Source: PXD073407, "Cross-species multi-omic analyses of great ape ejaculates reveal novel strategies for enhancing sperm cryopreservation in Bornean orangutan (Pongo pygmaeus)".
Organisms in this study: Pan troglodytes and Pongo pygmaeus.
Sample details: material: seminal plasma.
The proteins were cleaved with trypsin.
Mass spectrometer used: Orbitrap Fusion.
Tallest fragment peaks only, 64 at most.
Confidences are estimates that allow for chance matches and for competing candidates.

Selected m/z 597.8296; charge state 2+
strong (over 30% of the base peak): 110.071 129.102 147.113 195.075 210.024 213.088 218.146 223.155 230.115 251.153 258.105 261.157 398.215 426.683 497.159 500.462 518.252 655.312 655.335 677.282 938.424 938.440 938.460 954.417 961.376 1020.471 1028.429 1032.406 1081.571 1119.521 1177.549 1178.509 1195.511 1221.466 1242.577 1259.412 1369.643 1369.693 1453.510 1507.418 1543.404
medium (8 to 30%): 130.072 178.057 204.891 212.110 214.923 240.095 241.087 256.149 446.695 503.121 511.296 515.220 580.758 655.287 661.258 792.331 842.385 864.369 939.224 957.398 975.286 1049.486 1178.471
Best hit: LGGSQQLLHNK
Conf.: likely, 80%
Interpreted peaks:
* 110.07 = Imm-H
* 129.10 = y1-H2O
* 147.11 = y1
* 261.16 = y2
* 398.22 = y3
* 511.30 = y4
* 1081.57 = y10